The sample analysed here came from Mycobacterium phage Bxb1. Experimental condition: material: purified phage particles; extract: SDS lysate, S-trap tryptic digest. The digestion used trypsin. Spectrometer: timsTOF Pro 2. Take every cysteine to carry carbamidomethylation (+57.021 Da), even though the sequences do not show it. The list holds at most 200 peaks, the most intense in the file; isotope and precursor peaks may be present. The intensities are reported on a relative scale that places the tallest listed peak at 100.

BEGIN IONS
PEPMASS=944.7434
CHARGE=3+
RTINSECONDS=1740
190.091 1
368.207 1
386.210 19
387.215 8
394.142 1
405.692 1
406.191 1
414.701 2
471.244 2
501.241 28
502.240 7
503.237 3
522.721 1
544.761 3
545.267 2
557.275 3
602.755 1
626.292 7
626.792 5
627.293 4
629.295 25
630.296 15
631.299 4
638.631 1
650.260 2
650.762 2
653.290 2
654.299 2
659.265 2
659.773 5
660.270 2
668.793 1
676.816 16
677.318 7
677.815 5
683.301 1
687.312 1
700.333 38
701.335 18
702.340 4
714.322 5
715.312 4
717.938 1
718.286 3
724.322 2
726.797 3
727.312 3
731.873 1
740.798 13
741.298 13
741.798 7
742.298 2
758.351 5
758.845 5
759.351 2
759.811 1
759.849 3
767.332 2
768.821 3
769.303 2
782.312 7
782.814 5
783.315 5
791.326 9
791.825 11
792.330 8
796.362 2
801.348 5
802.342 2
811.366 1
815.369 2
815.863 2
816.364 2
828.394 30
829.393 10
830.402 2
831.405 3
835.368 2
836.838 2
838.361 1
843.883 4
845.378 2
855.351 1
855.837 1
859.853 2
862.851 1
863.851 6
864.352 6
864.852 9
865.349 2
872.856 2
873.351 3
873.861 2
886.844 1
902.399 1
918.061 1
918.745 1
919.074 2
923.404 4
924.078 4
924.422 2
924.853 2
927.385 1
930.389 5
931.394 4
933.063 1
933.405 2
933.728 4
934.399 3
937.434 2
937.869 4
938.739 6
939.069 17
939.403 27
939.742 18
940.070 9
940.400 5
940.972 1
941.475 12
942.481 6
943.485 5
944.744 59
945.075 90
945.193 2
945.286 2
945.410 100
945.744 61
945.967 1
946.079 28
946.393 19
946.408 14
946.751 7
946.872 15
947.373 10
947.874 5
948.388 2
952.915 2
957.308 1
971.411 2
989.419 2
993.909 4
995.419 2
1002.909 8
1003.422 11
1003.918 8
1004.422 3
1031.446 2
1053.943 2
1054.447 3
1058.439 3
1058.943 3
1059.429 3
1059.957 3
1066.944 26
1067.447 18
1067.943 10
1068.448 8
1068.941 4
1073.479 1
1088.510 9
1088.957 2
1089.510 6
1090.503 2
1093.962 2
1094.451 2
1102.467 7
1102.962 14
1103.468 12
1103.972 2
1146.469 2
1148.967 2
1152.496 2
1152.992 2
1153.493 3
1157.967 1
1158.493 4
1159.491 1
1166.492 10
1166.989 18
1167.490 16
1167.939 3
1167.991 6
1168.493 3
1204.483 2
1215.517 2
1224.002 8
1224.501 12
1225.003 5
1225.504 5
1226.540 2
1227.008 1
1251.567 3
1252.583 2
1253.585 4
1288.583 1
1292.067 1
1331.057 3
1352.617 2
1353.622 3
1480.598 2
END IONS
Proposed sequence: NHEGYLSETDGNYTYM(+15.99)LQAQDPNR
Est. probability: 0.99
Molecular formula: C119H174N34O45S | Theoretical neutral mass: 2831.2093 Da | Mass error: -0.3 ppm | Matched intensity: 77% | Bond coverage: 17 of 23 | Source protein: Head-to-tail adaptor (15, Q9B0A6) | Location: 72-95 | Organism: Mycobacterium phage | Measured neutral mass: 2831.208 Da | Stretches of unproven order: N1-E3, G4-L6, P22-R24
Peaks accounted for:
y3 386.210
y4 501.241
y5 629.295
y6 700.333
y7 828.394
y7 2+ 414.701
y8 941.475
y8 2+ 471.244
y9 1088.510
y9 2+ 544.761
y10 1251.567
y10 2+ 626.292
y11 1352.617
y11 2+ 676.816
y12 2+ 758.351
y13 2+ 815.369
y14 2+ 843.883
y21 2+ 1226.540
b6 714.322
b7 801.348
b8 930.389
b9 1031.446
b10 1146.469
b12 2+ 659.265
b13 1480.598
b13 2+ 740.798
b14 2+ 791.326
b15 2+ 872.856
b17 2+ 1002.909
b18 2+ 1066.944
b19 2+ 1102.467
b20 2+ 1166.492
b21 2+ 1224.002
y6-NH3 683.301
y7-NH3 811.366
y7-H2O 2+ 405.692
y7-NH3 2+ 406.191
y14-NH3 2+ 835.368
b12-H2O 2+ 650.260
b12-NH3 2+ 650.762
b14-H2O 2+ 782.312
b15-H2O 2+ 863.851
b16-NH3 2+ 937.869
b17-H2O 2+ 993.909
b18-NH3 2+ 1058.439
b19-NH3 2+ 1093.962
b20-NH3 2+ 1157.967
a8 902.399
precursor-CH4SO 3+ 923.404
precursor-H2O 3+ 938.739
precursor-NH3 3+ 939.069
precursor 3+ 944.744
y3 isotope 387.215
y4 isotope 502.240
y9 2+ isotope 545.267
y10 2+ isotope 626.792
y10 2+ 2nd isotope 627.293
y5 isotope 630.296
y5 2nd isotope 631.299
y11 2+ isotope 677.318
y11 2+ 2nd isotope 677.815
y6 isotope 701.335
y6 2nd isotope 702.340
b13 2+ isotope 741.298
b13 2+ 2nd isotope 741.798
b13 2+ 3rd isotope 742.298
b14-H2O 2+ isotope 782.814
b14-H2O 2+ 2nd isotope 783.315
b14 2+ isotope 791.825
b14 2+ 2nd isotope 792.330
y13 2+ isotope 815.863
y13 2+ 2nd isotope 816.364
y7 isotope 829.393
y7 2nd isotope 830.402
b15-H2O 2+ isotope 864.352
b15-H2O 2+ 2nd isotope 864.852
b15-H2O 2+ 3rd isotope 865.349
b15 2+ isotope 873.351
b8 isotope 931.394
precursor-NH3 3+ isotope 939.403
precursor-NH3 3+ 2nd isotope 939.742
precursor-NH3 3+ 3rd isotope 940.070
y8 isotope 942.481
y8 2nd isotope 943.485
precursor 3+ isotope 945.075
precursor 3+ 2nd isotope 945.410
precursor 3+ 3rd isotope 945.744
b18-NH3 2+ isotope 1058.943
b18 2+ isotope 1067.447
b18 2+ 2nd isotope 1067.943
b18 2+ 3rd isotope 1068.448
y9 isotope 1089.510
b19 2+ isotope 1102.962
b19 2+ 2nd isotope 1103.468
b19 2+ 3rd isotope 1103.972
b20 2+ isotope 1166.989
b20 2+ 2nd isotope 1167.490
b20 2+ 3rd isotope 1167.991
b21 2+ isotope 1224.501
b21 2+ 2nd isotope 1225.003
b21 2+ 3rd isotope 1225.504
y11 isotope 1353.622